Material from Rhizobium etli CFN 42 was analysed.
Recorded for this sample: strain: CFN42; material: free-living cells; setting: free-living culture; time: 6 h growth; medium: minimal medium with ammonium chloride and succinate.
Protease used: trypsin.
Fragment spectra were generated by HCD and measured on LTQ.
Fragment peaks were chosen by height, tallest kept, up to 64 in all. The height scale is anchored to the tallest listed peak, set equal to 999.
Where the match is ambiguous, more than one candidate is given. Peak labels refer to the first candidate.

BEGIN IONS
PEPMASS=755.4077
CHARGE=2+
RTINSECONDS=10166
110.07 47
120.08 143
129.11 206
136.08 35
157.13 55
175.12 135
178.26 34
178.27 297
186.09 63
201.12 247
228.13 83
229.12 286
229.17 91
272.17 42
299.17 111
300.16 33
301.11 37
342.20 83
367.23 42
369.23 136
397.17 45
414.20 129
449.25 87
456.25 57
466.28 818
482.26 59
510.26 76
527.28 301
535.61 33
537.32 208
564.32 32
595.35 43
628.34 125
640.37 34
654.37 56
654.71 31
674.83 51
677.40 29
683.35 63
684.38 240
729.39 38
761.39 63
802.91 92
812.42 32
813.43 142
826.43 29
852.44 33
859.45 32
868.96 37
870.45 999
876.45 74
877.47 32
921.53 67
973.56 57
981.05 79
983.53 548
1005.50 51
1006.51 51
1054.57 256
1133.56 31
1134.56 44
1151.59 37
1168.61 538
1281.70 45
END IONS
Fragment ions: 175.12 [y1] | 272.17 [y2] | 369.23 [y3] | 466.28 [y4] | 537.32 [y5] | 684.38 [y6] | 813.43 [y7] | 870.45 [y8] | 983.53 [y9] | 1054.57 [y10] | 1168.61 [y11] | 1281.70 [y12] | 229.12 [b2] | 342.20 [b3] | 456.25 [b4] | 527.28 [b5] | 640.37 [b6] | 826.43 [b8] | 449.25 [y4-17] | 852.44 [y8-18] | 1151.59 [y11-17] | 510.26 [b5-17] | 201.12 [a2] | 186.09 [int NA] | 228.13 [int IN] | 299.17 [int INA] | 300.16 [int LGE] | 120.08 [imm. F]
Candidates, best first: {"DLINALGEFAPPPR": 0.99}
Mods: none | Chemical formula: C69H108N18O20 | Calculated mass: 1508.7987 Da | Explained intensity: 71% | Cleavages seen: 12 of 13 | Protein: Peptide chain release factor 3 (prfC, Q2KDD3) | Location: 259-272 | Species: Rhizobium etli | Order not shown by the fragments: D1-L2